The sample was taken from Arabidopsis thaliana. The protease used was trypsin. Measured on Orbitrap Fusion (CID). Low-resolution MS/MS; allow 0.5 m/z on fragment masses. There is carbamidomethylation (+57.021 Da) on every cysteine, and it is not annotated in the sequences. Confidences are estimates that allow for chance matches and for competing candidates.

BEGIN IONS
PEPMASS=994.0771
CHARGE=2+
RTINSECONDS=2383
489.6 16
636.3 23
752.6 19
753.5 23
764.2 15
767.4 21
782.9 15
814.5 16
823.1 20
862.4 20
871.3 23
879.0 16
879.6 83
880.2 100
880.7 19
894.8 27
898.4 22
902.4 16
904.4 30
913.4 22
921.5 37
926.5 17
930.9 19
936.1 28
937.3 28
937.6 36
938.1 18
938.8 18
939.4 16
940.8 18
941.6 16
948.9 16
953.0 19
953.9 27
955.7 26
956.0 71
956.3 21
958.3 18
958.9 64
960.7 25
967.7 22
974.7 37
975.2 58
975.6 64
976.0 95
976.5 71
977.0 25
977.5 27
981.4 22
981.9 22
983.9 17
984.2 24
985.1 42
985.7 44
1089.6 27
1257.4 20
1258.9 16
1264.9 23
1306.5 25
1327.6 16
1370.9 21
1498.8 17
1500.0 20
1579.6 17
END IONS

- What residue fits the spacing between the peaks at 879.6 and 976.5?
  The difference is 96.9, which corresponds to proline (P), residue mass 97.1.

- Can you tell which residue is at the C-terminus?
  That is lysine (K).

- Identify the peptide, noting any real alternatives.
  1) GPNVNAAVRPLPALKENVK (high)

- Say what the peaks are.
  * 753.5 = y14^2
* 879.6 = b9
* 898.4 = y8
* 976.5 = b10
* 985.1 = parent-H2O^2
* 1089.6 = b11
* 1264.9 = y11
* 1370.9 = b14
* 1498.8 = b15

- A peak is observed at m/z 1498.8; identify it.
  The signal at m/z 1498.8 is annotated b15: the first 15 residues (GPNVNAAVRPLPALK), charge 1+.